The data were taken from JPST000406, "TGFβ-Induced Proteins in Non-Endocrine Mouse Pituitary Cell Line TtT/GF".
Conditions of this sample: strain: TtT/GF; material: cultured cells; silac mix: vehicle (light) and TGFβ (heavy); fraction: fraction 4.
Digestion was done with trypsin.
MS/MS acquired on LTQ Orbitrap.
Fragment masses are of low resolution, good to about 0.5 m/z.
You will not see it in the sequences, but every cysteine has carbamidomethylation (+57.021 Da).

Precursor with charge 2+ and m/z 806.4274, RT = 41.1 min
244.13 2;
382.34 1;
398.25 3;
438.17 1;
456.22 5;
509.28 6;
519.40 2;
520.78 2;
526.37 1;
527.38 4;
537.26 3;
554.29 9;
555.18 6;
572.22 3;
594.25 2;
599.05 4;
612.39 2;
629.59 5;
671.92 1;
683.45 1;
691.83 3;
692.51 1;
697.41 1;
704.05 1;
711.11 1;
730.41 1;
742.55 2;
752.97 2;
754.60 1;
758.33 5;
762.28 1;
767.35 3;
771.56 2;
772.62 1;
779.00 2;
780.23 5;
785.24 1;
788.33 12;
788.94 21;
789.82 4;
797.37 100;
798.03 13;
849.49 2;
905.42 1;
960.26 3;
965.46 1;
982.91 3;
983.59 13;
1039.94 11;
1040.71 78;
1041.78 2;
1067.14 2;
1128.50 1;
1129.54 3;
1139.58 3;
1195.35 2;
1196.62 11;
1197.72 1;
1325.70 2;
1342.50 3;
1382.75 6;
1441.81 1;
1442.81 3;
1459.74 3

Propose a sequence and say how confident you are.
QTGEGVGPQEYTLVK(+6.02)
Certainty: 90%

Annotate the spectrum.
629.59: y5 | 758.33: y6 | 983.59: y8 | 1040.71: y9 | 1139.58: y10 | 1196.62: y11 | 599.05: y11++ | 1325.70: y12 | 1382.75: y13 | 691.83: y13++ | 572.22: b6 | 1459.74: b14 | 398.25: b4-H2O | 456.22: b5-NH3 | 554.29: b6-H2O | 1129.54: b11-NH3 | 1342.50: b13-H2O | 1442.81: b14-NH3 | 797.37: precursor-H2O++ | 1041.78: y9 M+1 | 1197.72: y11 M+1

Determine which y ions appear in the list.
y5, y6, y8, y9, y10, y11, y12 and y13.

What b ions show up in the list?
b6 and b14.

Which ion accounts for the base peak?
The signal at m/z 797.37 is annotated precursor-H2O++: the whole peptide after loss of water.

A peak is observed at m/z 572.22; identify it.
Peak m/z 572.22 -> b6: the first 6 residues (QTGEGV), charge 1+.